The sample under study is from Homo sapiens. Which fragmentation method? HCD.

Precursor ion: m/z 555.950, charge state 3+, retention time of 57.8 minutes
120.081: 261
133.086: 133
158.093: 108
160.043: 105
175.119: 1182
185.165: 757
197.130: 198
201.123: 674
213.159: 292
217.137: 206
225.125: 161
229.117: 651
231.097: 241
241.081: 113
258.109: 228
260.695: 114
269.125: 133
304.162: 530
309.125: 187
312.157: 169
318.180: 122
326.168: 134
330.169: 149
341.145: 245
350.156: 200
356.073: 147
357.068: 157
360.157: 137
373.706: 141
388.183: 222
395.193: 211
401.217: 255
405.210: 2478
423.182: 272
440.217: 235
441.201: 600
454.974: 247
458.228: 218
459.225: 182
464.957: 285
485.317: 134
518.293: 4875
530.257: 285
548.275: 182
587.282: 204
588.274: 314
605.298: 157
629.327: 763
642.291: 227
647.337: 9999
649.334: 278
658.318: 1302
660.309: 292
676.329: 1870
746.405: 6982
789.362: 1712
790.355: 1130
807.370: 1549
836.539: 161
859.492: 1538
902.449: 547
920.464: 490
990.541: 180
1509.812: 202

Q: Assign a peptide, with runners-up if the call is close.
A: QETVFAMLVEITER (prob. 0.90)

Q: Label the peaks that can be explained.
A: {"Imm-F": 120.081, "y1-NH3": 158.093, "y1": 175.119, "internal-LV-CO": 185.165, "internal-TV": 201.123, "internal-LV": 213.159, "internal-VE": 229.117, "internal-ET": 231.097, "b2-NH3": 241.081, "b2": 258.109, "y2": 304.162, "internal-ETV-H2O": 312.157, "internal-VFA": 318.180, "internal-ETV": 330.169, "b3-H2O": 341.145, "internal-FAM": 350.156, "y6²⁺": 373.706, "y3-NH3": 388.183, "y3": 405.210, "b4-H2O": 440.217, "b4-NH3": 441.201, "b4": 458.228, "y4": 518.293, "b5-H2O": 587.282, "b5-NH3": 588.274, "b5": 605.298, "y5-H2O": 629.327, "y5": 647.337, "b6-H2O": 658.318, "b6": 676.329, "y6": 746.405, "b7-H2O": 789.362, "b7": 807.370, "y7": 859.492, "b8-H2O": 902.449, "b8": 920.464, "y8": 990.541}

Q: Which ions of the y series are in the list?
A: y1, y2, y3, y4, y5, y6, y7 and y8.

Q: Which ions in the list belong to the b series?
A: b2, b4, b5, b6, b7 and b8.

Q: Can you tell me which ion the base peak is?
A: The peak at m/z 647.337 belongs to y5, i.e. the last 5 residues (EITER), charge 1+.

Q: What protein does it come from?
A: tRNA N6-adenosine threonylcarbamoyltransferase (OSGEP, Q9NPF4), residues 234 to 247.